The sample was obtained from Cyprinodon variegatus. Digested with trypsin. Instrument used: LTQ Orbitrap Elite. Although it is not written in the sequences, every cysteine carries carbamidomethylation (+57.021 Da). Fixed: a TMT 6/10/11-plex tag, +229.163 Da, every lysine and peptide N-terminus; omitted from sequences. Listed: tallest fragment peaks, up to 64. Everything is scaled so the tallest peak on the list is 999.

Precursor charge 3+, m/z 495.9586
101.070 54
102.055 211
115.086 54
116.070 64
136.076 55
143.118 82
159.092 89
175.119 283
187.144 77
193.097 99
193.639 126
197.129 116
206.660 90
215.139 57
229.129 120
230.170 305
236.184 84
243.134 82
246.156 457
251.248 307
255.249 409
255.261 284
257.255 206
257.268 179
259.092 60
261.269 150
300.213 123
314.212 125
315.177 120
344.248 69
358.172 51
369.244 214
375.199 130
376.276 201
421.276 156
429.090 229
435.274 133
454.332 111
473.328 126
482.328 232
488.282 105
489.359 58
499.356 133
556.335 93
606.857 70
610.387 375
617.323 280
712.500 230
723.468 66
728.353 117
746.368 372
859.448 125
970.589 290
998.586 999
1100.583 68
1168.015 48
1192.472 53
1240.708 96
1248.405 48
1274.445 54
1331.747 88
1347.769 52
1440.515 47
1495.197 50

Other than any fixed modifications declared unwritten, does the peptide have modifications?
Nope.

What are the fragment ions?
101.070 = imm Q, 102.055 = imm E, 175.119 = y1, 193.639 = b1++, 215.139 = internal IE-CO, 229.129 = y2-NH3, 230.170 = intact tag, 243.134 = internal IE, 246.156 = y2, 259.092 = internal EE, 314.212 = b3++, 358.172 = y3-NH3, 375.199 = y3, 435.274 = b5++, 482.328 = b2-NH3, 488.282 = y4, 499.356 = b2, 556.335 = b7++, 610.387 = b3-NH3, 617.323 = y5, 723.468 = b4-NH3, 728.353 = y6-H2O, 746.368 = y6, 859.448 = y7, 970.589 = a6, 998.586 = b6, 1100.583 = y9, 1240.708 = b8

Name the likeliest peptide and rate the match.
#1 RLQIEELEAR: 0.99

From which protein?
NADH dehydrogenase [ubiquinone] 1 alpha subcomplex subunit 13 (A0A3Q2DTT1), residues 59 to 68.